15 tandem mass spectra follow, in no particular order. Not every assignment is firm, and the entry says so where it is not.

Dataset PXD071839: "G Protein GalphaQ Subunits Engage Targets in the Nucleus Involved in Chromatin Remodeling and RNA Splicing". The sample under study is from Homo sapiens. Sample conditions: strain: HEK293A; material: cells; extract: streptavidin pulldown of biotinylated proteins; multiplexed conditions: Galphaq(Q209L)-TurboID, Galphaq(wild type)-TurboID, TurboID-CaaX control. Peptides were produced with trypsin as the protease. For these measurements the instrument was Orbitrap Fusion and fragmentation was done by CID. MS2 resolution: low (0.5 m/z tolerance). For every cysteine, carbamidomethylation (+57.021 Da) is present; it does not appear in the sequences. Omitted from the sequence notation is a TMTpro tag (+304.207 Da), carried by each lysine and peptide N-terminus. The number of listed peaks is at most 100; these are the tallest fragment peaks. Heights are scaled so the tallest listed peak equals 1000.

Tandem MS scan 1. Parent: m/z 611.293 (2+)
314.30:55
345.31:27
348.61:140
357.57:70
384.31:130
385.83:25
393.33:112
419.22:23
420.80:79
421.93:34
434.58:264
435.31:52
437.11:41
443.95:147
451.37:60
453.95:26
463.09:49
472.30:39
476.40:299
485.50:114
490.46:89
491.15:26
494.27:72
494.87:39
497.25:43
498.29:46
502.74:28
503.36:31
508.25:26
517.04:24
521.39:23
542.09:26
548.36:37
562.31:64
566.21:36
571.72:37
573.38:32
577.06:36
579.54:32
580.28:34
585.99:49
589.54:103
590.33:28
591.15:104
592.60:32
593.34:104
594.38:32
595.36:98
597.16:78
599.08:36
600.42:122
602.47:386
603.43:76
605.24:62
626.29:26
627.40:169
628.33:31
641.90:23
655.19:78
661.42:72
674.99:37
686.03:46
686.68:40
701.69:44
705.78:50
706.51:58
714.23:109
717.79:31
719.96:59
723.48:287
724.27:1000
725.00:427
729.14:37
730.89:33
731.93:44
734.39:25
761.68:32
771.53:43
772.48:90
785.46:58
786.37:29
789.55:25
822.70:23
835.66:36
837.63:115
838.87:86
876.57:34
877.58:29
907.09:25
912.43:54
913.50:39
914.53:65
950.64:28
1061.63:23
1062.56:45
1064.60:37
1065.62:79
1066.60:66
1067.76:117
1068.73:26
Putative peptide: unidentified
Neutral mass: 1220.571 Da

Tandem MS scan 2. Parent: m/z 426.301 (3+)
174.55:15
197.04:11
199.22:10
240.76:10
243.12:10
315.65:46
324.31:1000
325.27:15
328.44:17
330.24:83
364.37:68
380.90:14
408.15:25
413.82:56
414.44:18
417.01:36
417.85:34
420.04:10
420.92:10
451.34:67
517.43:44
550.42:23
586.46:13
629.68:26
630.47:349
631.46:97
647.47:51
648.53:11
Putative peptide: none found
Neutral mass: 1275.881 Da

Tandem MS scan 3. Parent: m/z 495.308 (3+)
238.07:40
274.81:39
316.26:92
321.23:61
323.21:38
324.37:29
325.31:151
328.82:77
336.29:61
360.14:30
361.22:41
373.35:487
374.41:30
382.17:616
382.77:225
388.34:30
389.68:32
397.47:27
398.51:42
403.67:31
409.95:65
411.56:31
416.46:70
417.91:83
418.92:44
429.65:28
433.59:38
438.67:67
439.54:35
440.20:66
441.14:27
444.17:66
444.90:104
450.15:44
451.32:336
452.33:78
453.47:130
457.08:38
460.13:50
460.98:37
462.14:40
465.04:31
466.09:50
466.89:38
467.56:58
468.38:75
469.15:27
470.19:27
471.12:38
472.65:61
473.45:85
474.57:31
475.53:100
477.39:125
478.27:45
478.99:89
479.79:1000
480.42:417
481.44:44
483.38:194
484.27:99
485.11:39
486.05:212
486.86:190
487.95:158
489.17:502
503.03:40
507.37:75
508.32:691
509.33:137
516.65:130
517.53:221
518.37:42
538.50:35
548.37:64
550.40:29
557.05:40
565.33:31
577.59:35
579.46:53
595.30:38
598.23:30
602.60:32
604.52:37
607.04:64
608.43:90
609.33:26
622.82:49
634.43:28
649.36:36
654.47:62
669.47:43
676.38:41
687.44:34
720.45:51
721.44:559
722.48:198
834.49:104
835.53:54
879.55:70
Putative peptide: VGFLPSAGK, probability 70%; alternatively something unlisted, probability 30%
Neutral mass: 1482.902 Da
Ions assigned:
y1	451.32
y2	508.32
y3	579.46
y5++	382.17
b3	608.43
b4	721.44
b6++	453.47
b7++	489.17
b8++	517.53
y5-H2O++	373.35
b7-H2O++	479.79
y1 M+1	452.33
y2 M+1	509.33
b3 M+1	609.33
b4 M+1	722.48

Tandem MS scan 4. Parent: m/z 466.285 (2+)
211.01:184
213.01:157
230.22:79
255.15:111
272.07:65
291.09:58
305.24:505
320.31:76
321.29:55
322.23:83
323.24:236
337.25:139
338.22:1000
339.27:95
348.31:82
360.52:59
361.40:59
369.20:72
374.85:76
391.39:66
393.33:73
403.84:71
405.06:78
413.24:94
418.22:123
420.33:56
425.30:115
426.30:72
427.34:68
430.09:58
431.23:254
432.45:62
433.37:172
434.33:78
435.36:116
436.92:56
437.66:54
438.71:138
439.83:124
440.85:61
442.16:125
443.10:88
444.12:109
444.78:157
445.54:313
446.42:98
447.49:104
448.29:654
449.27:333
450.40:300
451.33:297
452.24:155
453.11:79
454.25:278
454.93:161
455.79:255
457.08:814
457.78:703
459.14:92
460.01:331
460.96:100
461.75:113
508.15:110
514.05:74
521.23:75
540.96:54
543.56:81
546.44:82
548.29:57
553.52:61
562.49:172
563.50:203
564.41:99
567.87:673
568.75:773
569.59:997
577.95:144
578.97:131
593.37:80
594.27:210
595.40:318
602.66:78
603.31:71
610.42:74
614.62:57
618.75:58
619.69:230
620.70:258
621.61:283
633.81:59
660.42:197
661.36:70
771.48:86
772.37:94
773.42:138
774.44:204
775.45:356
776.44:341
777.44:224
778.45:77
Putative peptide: no peptide assigned
Neutral mass: 930.555 Da

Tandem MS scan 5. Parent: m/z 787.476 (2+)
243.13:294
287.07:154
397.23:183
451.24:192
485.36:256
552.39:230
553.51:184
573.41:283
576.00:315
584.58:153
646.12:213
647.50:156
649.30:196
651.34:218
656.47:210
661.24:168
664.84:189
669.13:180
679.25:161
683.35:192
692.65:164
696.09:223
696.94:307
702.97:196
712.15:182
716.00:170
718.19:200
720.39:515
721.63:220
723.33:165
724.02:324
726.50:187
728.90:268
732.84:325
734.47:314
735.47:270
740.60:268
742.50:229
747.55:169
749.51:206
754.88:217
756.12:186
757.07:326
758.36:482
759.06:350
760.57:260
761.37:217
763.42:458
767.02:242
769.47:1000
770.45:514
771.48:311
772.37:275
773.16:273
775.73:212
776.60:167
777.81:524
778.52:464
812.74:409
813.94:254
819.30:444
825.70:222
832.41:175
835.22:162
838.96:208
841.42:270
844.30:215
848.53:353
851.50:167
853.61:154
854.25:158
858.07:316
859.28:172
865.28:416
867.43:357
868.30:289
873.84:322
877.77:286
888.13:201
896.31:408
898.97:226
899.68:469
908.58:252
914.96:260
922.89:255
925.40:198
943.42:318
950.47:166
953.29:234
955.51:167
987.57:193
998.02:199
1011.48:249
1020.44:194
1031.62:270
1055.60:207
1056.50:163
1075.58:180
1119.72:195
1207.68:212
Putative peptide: unknown
Neutral mass: 1572.937 Da

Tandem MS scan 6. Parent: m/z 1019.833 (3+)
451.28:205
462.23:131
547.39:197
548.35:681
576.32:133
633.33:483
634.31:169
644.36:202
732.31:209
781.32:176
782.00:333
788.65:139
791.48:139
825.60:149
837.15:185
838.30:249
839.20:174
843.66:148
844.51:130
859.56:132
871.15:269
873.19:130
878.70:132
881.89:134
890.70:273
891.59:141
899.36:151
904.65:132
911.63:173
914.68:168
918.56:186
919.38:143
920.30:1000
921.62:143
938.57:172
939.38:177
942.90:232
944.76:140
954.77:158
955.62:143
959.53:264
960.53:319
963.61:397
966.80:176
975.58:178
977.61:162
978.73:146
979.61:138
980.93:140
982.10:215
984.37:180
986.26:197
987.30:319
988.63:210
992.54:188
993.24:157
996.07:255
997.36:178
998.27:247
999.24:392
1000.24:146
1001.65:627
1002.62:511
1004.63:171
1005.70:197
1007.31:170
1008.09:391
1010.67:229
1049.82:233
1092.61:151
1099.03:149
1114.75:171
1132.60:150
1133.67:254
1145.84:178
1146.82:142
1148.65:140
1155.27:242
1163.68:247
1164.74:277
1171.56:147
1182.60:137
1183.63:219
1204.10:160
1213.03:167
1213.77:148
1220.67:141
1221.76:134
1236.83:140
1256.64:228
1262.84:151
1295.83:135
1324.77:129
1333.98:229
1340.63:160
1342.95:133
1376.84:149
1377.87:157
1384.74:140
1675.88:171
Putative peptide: no peptide assigned
Neutral mass: 3056.477 Da

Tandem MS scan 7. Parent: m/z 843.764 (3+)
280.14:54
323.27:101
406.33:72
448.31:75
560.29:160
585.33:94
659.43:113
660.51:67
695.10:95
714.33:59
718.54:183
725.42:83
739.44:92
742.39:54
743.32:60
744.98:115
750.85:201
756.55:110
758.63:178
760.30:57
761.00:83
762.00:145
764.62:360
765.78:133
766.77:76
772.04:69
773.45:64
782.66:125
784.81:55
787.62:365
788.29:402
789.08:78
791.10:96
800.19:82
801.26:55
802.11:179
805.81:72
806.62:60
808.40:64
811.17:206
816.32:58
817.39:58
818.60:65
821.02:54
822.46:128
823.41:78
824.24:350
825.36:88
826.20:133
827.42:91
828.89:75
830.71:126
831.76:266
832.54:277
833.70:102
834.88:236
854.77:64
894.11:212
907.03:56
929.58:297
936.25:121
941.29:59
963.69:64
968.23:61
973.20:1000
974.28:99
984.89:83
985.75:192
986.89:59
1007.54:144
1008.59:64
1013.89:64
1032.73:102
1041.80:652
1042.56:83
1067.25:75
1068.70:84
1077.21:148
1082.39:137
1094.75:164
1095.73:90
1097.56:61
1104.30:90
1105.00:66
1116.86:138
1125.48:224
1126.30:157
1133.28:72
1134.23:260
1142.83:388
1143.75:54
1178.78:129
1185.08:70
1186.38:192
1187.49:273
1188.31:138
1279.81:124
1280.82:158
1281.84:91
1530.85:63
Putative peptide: no reliable match
Neutral mass: 2528.270 Da

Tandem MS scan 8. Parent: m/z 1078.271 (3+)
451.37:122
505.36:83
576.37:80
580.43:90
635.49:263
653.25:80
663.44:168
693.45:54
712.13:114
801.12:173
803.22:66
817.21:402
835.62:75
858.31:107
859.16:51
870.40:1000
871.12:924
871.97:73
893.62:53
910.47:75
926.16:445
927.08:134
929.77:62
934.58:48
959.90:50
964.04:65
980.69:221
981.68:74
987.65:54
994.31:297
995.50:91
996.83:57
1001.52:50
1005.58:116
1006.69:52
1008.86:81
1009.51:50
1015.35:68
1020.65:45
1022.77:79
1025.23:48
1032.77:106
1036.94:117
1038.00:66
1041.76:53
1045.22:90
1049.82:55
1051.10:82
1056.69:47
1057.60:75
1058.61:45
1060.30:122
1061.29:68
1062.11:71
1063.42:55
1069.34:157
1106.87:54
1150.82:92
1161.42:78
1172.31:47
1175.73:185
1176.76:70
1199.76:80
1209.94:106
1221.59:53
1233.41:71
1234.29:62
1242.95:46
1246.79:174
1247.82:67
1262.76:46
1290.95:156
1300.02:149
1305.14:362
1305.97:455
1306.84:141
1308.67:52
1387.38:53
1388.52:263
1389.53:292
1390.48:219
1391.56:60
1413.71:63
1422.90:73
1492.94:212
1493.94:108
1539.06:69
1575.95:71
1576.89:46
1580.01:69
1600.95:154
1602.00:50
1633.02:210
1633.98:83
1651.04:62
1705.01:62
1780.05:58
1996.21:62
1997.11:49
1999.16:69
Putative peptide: EAVQKEEPIPQEPQWSLPSK, probability 80%; alternatively something unlisted, probability 20%
Neutral mass: 3231.791 Da
Ions assigned:
y1	451.37
y3	635.49
y5	835.62
y8	1246.79
y11	1600.95
y11++	801.12
b2	505.36
b7	1422.90
b7++	712.13
b9	1633.02
b9++	817.21
b11++	929.77
b12++	994.31
b14++	1106.87
b15++	1199.76
b17++	1300.02
b17-H2O++	1290.95
a3	576.37
y8 M+1	1247.82
y11 M+1	1602.00
b9 M+1	1633.98

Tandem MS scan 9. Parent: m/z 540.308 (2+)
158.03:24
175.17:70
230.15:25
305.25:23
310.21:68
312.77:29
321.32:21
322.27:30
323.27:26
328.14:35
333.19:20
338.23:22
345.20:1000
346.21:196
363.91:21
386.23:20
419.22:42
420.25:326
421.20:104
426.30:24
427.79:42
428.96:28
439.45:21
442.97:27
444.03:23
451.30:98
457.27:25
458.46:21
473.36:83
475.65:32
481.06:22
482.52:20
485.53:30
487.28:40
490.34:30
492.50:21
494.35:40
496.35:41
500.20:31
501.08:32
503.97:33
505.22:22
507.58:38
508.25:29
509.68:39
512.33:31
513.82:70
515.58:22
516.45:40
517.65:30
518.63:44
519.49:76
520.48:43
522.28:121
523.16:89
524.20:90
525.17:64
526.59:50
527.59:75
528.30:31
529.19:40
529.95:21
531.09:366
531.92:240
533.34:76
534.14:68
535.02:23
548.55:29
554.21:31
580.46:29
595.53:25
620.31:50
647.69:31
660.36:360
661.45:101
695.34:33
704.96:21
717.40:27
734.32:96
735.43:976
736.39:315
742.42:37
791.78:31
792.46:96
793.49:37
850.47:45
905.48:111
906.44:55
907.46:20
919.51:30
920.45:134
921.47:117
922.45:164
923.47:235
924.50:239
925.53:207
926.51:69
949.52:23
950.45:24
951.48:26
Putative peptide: DLSDGLR, probability 75%; alternatively something unlisted, probability 25%
Neutral mass: 1078.601 Da
Ions assigned:
y1	175.17
y3	345.20
y6	660.36
b1	420.25
b2	533.34
b3	620.31
b4	735.43
b5	792.46
b6	905.48
b4-H2O	717.40
precursor-H2O++	531.09
b1 M+1	421.20
y6 M+1	661.45
b4 M+1	736.39
b5 M+1	793.49
b6 M+1	906.44

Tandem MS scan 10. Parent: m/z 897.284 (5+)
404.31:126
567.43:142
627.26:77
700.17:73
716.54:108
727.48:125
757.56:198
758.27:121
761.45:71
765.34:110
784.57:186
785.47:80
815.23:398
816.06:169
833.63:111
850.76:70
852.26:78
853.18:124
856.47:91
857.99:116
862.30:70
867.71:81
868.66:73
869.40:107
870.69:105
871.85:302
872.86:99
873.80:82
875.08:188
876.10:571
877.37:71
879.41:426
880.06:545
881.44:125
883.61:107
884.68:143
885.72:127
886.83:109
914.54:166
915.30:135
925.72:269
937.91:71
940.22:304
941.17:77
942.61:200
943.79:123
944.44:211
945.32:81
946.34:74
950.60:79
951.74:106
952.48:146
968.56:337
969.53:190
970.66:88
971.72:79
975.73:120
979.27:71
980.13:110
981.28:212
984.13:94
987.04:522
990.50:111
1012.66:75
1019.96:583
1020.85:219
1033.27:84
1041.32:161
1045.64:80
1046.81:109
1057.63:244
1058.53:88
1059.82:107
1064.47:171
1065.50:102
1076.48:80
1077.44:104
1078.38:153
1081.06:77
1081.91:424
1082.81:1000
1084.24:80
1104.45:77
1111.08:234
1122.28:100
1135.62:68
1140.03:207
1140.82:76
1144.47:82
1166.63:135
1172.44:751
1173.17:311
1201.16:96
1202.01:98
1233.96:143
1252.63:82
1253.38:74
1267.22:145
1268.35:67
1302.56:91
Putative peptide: none found
Neutral mass: 4481.384 Da

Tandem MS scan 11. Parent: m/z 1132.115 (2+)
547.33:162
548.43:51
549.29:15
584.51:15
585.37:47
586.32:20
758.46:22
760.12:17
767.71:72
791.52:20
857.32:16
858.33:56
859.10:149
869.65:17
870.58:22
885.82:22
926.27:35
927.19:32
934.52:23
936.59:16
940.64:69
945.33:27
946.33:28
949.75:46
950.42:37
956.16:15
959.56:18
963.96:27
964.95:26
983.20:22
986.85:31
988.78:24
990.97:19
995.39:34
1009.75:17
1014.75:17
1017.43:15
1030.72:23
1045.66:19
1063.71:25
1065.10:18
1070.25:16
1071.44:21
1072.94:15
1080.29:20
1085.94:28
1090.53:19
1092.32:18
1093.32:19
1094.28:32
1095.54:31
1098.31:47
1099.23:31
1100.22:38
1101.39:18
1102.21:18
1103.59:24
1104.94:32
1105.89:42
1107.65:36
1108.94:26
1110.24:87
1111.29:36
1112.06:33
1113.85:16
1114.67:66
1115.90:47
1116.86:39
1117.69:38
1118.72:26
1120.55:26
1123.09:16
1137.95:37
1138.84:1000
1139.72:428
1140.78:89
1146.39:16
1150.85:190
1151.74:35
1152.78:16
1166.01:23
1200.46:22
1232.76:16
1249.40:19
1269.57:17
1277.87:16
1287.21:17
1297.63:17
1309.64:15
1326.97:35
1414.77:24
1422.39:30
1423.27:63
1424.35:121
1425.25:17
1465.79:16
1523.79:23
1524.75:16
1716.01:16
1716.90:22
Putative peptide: no reliable match
Neutral mass: 2262.215 Da

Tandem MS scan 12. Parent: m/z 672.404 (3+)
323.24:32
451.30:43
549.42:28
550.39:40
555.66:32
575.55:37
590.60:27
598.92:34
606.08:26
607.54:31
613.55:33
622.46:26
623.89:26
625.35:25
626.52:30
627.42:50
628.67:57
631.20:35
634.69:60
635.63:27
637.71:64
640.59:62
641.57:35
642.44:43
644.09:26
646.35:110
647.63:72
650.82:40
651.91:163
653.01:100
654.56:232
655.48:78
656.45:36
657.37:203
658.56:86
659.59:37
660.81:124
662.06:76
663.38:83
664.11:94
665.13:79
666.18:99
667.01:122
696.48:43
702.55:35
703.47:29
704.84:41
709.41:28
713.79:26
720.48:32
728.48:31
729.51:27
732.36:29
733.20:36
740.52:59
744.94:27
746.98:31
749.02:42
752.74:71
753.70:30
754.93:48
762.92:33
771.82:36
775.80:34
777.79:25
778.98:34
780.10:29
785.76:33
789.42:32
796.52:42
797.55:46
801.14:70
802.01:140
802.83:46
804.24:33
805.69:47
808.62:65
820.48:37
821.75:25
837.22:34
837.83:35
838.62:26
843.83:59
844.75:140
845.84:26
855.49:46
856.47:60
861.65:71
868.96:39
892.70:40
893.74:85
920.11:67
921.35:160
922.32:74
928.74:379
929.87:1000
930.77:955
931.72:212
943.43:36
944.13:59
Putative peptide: TNSTFNQVVLKR, probability 25%; alternatively something unlisted, probability 75%
Neutral mass: 2014.190 Da
Ions assigned:
y3	720.48
y8++	654.56
b5	855.49
b11++	921.35

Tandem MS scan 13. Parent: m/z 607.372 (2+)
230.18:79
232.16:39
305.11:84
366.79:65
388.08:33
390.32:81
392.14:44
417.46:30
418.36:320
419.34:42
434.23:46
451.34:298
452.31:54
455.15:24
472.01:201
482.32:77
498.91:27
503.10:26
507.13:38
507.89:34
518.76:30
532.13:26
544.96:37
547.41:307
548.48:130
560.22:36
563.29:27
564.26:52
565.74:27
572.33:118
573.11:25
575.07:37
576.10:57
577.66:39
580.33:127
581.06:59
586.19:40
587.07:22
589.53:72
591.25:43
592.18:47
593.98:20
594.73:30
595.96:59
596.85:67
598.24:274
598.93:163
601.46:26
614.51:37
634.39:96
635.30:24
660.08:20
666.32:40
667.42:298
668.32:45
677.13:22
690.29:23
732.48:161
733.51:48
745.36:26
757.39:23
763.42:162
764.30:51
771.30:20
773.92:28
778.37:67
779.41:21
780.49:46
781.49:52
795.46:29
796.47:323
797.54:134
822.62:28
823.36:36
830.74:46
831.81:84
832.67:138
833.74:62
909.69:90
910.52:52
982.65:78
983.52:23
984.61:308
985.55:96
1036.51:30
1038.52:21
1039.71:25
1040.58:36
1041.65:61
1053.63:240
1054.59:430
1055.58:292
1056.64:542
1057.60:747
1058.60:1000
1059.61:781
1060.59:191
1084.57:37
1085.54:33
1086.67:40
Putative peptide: unassigned
Neutral mass: 1212.729 Da

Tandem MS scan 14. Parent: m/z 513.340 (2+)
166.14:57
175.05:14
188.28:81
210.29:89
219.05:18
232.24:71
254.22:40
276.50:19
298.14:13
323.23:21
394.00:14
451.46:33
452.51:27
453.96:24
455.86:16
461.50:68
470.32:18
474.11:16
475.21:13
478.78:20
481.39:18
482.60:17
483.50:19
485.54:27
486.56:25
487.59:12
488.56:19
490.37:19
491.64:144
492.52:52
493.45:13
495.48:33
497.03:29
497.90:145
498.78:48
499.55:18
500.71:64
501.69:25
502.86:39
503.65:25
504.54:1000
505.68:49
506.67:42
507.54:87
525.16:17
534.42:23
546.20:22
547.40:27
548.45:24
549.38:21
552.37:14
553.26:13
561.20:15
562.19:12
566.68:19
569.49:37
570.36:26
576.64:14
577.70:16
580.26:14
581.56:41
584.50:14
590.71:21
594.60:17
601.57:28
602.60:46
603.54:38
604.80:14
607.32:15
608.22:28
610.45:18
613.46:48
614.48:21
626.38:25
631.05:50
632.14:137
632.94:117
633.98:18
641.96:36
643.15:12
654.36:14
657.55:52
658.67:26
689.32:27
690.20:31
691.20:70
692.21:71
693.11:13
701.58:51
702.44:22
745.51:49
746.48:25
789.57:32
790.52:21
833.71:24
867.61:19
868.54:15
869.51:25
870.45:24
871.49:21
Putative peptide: unassigned
Neutral mass: 1024.665 Da

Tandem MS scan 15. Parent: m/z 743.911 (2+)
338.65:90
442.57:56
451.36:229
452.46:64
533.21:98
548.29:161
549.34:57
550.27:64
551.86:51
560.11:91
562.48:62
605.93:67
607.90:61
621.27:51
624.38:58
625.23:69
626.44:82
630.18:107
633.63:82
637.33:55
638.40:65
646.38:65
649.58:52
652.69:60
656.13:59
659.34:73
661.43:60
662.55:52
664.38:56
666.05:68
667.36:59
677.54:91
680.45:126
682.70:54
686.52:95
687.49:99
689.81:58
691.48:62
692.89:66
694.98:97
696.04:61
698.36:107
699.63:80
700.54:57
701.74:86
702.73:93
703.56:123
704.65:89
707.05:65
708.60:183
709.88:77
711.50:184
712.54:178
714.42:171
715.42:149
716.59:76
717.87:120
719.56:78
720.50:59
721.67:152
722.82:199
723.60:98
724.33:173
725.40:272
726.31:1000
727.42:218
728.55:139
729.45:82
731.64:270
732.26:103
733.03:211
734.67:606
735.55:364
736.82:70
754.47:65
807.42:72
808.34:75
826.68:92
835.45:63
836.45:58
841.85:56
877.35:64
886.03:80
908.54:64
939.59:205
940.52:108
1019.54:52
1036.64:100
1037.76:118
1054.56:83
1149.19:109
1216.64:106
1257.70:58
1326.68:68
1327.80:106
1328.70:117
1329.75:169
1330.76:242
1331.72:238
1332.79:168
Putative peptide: QDCVTQK, probability 70%; alternatively something unlisted, probability 30%
Neutral mass: 1485.807 Da
Ions assigned:
y1	451.36
y3	680.45
y5	939.59
y6	1054.56
b2	548.29
b4	807.42
b5	908.54
y2-NH3	562.48
b3-NH3	691.48
b6-NH3	1019.54
b6 or y6-H2O	1036.64
precursor-H2O++	734.67
y1 M+1	452.46
b2 M+1	549.34
y5 M+1	940.52